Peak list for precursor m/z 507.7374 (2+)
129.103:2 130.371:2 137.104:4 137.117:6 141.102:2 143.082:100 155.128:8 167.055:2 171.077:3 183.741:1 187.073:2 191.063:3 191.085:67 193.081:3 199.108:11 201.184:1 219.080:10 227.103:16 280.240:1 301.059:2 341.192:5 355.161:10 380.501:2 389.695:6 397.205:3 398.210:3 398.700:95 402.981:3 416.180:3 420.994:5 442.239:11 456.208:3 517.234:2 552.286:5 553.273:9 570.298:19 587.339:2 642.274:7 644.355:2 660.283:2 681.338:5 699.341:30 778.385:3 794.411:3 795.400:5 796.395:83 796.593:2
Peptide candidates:
1. SMPEQTGEK[Label:13C(6)15N(2)], 99%
Modifications: a heavy SILAC label on K9
Elemental formula: C34[13C]6H67N9[15N]2O17S
Calculated mass: 1013.4579 Da
Precursor mass error: +2.3 ppm
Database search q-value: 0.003
From protein: Large ribosomal subunit protein eL30 (RPL30, P62888)
Order taken from the database: S1-M2, G7-E8
Ions assigned: y1 +K[Label:13C(6)15N(2)] 155.128 | y3 +GE 341.192 | y4 +T 442.239 | y5 +Q 570.298 | y6 +E 699.341 | y7 +P 796.395 | y7(2+) 398.700 | b2 +SM 219.080 | y1-H2O 137.117 | y5-H2O 552.286 | y5-NH3 553.273 | y7-H2O 778.385 | y7-H2O(2+) 389.695 | a2 191.085 | int. GE 187.073 | int. PE-CO 199.108 | int. PE 227.103 | int. PEQ 355.161 | int. EQTG 416.180 | int. PEQT 456.208 | int. PEQTGE 642.274

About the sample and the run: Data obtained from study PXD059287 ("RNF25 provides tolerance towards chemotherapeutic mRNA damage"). The sample was sourced from Homo sapiens. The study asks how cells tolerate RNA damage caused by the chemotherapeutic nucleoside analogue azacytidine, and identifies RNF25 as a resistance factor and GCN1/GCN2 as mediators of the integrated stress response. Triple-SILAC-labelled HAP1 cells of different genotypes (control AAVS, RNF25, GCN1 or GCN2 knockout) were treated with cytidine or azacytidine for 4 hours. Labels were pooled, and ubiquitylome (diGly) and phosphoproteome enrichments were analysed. Sample conditions: strain: HAP1; material: cells; dose: 5 µM; time: 4 hours; extract: diGly (ubiquitin remnant) peptide enrichment. Cleaved with trypsin. Mass spectrometer Q Exactive Plus, fragmentation HCD.